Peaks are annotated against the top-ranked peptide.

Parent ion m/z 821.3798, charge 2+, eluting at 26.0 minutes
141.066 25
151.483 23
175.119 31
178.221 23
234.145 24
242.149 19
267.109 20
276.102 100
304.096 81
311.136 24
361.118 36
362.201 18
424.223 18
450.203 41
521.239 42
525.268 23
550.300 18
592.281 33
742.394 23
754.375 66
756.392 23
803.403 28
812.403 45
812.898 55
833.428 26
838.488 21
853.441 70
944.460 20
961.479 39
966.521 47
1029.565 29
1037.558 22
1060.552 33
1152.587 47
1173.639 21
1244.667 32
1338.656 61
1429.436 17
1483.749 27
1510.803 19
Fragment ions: [(234.145, "y2"), (276.102, "a2"), (304.096, "b2"), (361.118, "b3"), (362.201, "y3"), (521.239, "int. TQYQ"), (525.268, "y4"), (754.375, "y6"), (853.441, "y7"), (966.521, "y8"), (1037.558, "y9"), (1152.587, "y10"), (1338.656, "y12")]
Candidates: {"[Carbamyl]-MEGEDALVTQYQSK": "80%"}
Observed mass: 1640.745 Da

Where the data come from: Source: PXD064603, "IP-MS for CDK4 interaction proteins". Sample source (organism): Homo sapiens. HEK-293T cells transfected with Flag-CDK4 or Flag empty vector for 48 h, NP-40 lysis, Flag M2-agarose immunoprecipitation, SDS-PAGE, in-gel digestion; Orbitrap Fusion Lumos LC-MS/MS. Sample details: strain: HEK-293T; material: cells; genotype: Flag-CDK4 overexpression; treatment: anti-Flag immunoprecipitation; time: 48 h after transfection; extract: Flag M2-agarose pull-down, SDS-PAGE. Digestion was done with trypsin. Note that the data were acquired on Orbitrap Fusion Lumos with HCD fragmentation.